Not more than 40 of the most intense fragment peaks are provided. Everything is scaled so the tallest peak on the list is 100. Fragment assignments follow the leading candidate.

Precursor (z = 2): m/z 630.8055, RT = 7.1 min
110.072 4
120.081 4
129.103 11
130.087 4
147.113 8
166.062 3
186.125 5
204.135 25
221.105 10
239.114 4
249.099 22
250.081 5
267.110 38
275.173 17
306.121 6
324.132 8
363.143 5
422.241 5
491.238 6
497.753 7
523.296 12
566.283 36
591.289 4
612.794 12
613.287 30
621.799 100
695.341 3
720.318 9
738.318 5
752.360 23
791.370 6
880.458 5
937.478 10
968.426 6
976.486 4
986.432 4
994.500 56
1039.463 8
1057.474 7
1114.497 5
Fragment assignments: [(147.113, "y1"), (204.135, "y2"), (275.173, "y3"), (422.241, "y4"), (695.341, "y7"), (752.360, "y8"), (880.458, "y9"), (937.478, "y10"), (994.500, "y11"), (497.753, "y11(2+)"), (566.283, "y12(2+)"), (267.110, "b2"), (324.132, "b3"), (738.318, "b8"), (986.432, "b10"), (1057.474, "b11"), (1114.497, "b12"), (129.103, "y1-H2O"), (130.087, "y1-NH3"), (186.125, "y2-H2O"), (976.486, "y11-H2O"), (249.099, "b2-H2O"), (306.121, "b3-H2O"), (363.143, "b4-H2O"), (491.238, "b5-H2O"), (968.426, "b10-H2O"), (1039.463, "b11-H2O"), (239.114, "a2"), (621.799, "parent-H2O(2+)"), (110.072, "Imm-H"), (120.081, "Imm-F")]
Proposed peptides:
  EHGGKGGDTFAGK - 0.99
Modified residues: none | Theoretical neutral mass: 1259.5895 Da | Error: +5.5 ppm | Cleavages seen: 11 of 12 | Species: Nitratidesulfovibrio vulgaris | Observed mass: 1259.596 Da | Residues whose order the peaks leave open: G7-D8

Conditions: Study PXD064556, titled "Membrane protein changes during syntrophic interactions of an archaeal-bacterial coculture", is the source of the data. Organisms in this study: Nitratidesulfovibrio vulgaris str. Hildenborough and Methanococcus maripaludis S2. Sample details: material: whole cells; medium: CCMA medium, anaerobic, 37 °C; time: stationary phase. Enzymatic digestion was performed using trypsin. Fragmentation was carried out by HCD, with Orbitrap Exploris 480 as the instrument.